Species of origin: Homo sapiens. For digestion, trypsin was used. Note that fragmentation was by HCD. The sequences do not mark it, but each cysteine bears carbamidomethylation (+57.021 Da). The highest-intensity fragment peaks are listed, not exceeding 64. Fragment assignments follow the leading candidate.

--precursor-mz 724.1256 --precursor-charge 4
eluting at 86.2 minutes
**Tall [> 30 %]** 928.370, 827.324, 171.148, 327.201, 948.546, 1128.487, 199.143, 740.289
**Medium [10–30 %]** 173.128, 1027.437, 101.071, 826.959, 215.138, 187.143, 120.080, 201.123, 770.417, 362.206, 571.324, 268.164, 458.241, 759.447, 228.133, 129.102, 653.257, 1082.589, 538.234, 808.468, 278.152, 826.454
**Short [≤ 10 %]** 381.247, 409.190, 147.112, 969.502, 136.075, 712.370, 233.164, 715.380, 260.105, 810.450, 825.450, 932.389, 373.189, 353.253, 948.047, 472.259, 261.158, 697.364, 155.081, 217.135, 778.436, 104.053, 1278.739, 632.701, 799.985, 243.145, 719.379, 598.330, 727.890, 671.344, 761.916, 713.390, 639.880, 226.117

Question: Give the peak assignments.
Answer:
y1 +K: 147.112
y2 +M: 278.152
y3 +M: 409.190
y4 +E: 538.234
y5 +D: 653.257
y6 +S: 740.289
y7 +S: 827.324
y8 +T: 928.370
y9 +V: 1027.437
y10 +T: 1128.487
b2 +VV: 199.143
b3 +Q: 327.201
b4 +M: 458.241
b5 +L: 571.324
b7 +GS: 715.380
b14^2+: 713.390
b15^2+ +N: 770.417
b16^2+ +L: 826.959
y1-H2O: 129.102
b7-H2O: 697.364
b8-H2O: 810.450
a2: 171.148
int SL-CO: 173.128
int LT-CO: 187.143
int SL: 201.123
int LT: 215.138
int VQ: 228.133
int NK: 243.145
int QM: 260.105
int QML: 373.189
int VQML: 472.259
imm. Q: 101.071
imm. M: 104.053

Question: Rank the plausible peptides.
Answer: VVQMLGSLGGQINKNLLTVTSSDEMMK
Reliability: 99%
Next best: none

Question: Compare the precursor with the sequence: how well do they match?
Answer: Calc. m/z 724.1262, error -0.9 ppm.